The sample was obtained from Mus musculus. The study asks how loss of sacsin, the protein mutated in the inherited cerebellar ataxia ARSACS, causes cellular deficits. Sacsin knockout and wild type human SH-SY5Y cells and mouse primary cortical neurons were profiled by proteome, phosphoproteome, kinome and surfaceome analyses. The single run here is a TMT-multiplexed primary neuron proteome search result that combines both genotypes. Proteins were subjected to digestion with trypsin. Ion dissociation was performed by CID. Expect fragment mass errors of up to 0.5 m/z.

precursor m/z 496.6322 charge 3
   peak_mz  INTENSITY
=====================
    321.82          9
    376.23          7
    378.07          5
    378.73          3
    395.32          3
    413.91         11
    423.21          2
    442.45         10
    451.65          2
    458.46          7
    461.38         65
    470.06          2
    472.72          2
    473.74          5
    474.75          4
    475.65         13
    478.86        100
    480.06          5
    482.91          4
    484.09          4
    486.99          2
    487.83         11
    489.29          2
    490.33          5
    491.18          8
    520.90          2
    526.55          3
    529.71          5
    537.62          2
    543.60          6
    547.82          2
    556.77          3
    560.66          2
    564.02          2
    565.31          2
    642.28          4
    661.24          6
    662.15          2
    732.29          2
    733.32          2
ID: [TMT6plex]-EAVVAGNLEK[TMT6plex]
Posterior probability: 0.70
Next best: another sequence or form (confidence 0.30)
Measured neutral mass: 1486.875 Da
Peak annotations: 376.23: y1